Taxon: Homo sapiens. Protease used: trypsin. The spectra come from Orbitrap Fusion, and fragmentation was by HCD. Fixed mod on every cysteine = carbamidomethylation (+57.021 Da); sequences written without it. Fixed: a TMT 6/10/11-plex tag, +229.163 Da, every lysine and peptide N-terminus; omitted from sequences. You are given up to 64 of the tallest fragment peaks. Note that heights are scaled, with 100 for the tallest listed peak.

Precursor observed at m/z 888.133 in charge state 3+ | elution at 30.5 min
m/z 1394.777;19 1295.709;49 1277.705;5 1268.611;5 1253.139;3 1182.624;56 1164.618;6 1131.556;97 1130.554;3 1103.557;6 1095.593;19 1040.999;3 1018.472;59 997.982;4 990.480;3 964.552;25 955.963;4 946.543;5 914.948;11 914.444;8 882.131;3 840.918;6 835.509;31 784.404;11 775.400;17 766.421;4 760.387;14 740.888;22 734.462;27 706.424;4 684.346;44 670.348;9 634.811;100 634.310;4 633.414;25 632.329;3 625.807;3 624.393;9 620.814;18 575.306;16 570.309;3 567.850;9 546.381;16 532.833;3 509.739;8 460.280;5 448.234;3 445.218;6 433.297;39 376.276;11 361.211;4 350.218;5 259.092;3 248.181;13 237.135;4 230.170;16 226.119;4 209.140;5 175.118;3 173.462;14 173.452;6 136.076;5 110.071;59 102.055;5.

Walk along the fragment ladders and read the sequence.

The precursor's neutral mass is 2661.377 Da, given m/z 888.133 and charge 3+.

Stepping through the y ions from the C-terminus, beginning from water plus a proton (19.018):
y1 376.276: +357.258 = K(+229.16)
y2 433.297: +57.021 = G
y3 546.381: +113.084 = L/I
y4 633.414: +87.033 = S
y5 734.462: +101.048 = T
y6 835.509: +101.047 = T
y7 964.552: +129.043 = E
y8 1095.593: +131.041 = M
y9 1182.624: +87.031 = S
y10 1295.709: +113.085 = L/I
y11 1394.777: +99.068 = V
Step from the final y ion to the whole peptide (MH+): 1267.61 = a stretch of undetermined residues

b series, N-terminal residue first, counted from a proton (1.007):
b1 361.211: +360.204 = M with the terminal +229.16
b2 460.280: +99.069 = V
b3 575.306: +115.026 = possibly D
b4 632.329: +57.023 = G
b5 760.387: +128.058 = Q
b7 1018.472: +258.085 = possibly E + E
b8 1131.556: +113.084 = L/I
b9 1268.611: +137.055 = H

From these steps alone: MV[115.026 Da]GQ[258.085 Da]LHVLSMETTSLGK. Mass does not tell L from I, so L stands for either.

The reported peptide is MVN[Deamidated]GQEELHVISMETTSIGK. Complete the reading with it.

Gap 115.026 -> N[Deamidated] (115.027)
Gap 258.085 -> EE (258.085)
Total: 2661.376 Da calculated, 2661.377 Da from the precursor.

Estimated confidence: confident
Peaks accounted for: y1 (376.276), y2 (433.297), y3 (546.381), y4 (633.414), y5 (734.462), y6 (835.509), y7 (964.552), y8 (1095.593), y9 (1182.624), y10 (1295.709), y11 (1394.777), y12^2 (766.421), b1 (361.211), b2 (460.280), b3 (575.306), b4 (632.329), b5 (760.387), b7 (1018.472), b8 (1131.556), b9 (1268.611), b9^2 (634.811), b10^2 (684.346), b11^2 (740.888), b12^2 (784.404), b14^2 (914.444), y7-H2O (946.543), y9-H2O (1164.618), y10-H2O (1277.705), b9-H2O^2 (625.807), b12-H2O^2 (775.400), b13-H2O^2 (840.918), b15-H2O^2 (955.963), a7 (990.480), a8 (1103.557), p-H2O^3 (882.131), int(HV-CO) (209.140), int(HV) (237.135), int(EE) (259.092), int(LHV) (350.218), imm(E) (102.055), imm(H) (110.071), whole tag (230.170), b14^2 13C (914.948)